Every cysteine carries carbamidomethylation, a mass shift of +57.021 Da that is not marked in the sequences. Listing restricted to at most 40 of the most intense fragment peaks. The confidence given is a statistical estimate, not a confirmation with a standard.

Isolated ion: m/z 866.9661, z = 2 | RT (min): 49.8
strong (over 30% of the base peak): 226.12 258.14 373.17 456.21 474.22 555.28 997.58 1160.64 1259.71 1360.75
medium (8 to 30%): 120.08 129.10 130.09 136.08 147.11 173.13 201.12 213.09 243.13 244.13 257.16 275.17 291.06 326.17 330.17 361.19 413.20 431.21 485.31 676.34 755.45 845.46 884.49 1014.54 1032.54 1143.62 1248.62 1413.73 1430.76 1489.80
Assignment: (+43.01)-SLETVYLERNPLQK [confident, 99%]
Modified residues: carbamylation on the N-terminus
Molecular formula: C76H125N21O25
Mass error: +1.2 ppm
Protein match: Protein phosphatase 1 regulatory subunit 7 (PPP1R7, Q15435)
Taxon: Homo sapiens
Residues whose order the peaks leave open: S1-L2, R9-N10, P11-L12
Labelled peaks: {"1160.64": "y9", "226.12": "b2-H2O", "456.21": "b4-H2O", "1360.75": "y11", "997.58": "y8", "373.17": "b3", "1259.71": "y10", "258.14": "y2-NH3", "555.28": "b5-H2O", "474.22": "b4", "884.49": "y7", "1248.62": "b10", "129.10": "y1-H2O", "147.11": "y1", "201.12": "internal TV", "1489.80": "y12", "173.13": "internal TV-CO", "1143.62": "y9-NH3", "275.17": "y2", "257.16": "y2-H2O", "755.45": "y6", "136.08": "immonium Y", "330.17": "internal ETV", "485.31": "y4", "244.13": "b2", "130.09": "y1-NH3", "243.13": "internal LE"}

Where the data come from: Source species: Homo sapiens. Sample details: clinical group: histologically normal; time: fetal; material: testis; extract: basic reversed-phase peptide fractionation; method: basic reversed-phase fractionation, LTQ Orbitrap Elite; fraction: 06. The digestion used trypsin. Frag. method: HCD.